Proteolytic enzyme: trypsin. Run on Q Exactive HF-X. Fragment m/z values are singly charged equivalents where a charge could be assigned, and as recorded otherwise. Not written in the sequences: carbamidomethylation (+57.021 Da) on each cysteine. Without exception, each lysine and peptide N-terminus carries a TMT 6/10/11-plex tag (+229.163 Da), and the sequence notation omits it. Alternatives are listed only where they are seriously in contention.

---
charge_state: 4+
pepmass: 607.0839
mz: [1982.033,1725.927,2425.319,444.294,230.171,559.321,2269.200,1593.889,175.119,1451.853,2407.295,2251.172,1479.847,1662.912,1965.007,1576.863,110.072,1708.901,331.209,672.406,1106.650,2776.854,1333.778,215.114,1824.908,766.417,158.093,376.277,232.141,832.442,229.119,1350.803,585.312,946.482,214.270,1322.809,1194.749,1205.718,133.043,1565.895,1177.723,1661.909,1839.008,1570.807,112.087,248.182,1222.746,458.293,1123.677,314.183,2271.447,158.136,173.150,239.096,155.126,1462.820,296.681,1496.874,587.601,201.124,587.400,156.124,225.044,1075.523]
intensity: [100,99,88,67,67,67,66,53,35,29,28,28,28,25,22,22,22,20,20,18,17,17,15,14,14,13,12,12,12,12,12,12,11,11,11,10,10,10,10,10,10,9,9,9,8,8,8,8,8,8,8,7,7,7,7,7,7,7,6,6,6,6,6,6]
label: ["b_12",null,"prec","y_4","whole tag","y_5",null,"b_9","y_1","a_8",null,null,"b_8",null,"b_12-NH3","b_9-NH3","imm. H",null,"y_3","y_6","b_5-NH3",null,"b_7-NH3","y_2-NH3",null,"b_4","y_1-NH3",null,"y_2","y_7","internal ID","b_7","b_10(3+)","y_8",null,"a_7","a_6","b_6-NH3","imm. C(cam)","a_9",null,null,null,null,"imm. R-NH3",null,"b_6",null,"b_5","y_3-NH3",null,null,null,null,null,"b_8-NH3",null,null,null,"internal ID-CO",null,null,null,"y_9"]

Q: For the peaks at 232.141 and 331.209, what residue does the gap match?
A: Gap of 99.068 observed, consistent with residue mass 99.068 for valine (V).

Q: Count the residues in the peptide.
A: Its length is 16 residues.

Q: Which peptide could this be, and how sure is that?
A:
1. NRHEKVQENCIDLVGR | very high, 99%

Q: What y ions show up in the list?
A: y1, y2, y3, y4, y5, y6, y7, y8 and y9.

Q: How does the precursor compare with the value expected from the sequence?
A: The error is +0.1 ppm relative to the theoretical m/z of 607.0838.

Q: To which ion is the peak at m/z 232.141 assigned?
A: m/z 232.141 is assigned as y_2, that is, the last 2 residues (GR), charge 1+.

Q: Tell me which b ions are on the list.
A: b4, b5, b6, b7, b8, b9, b10 and b12.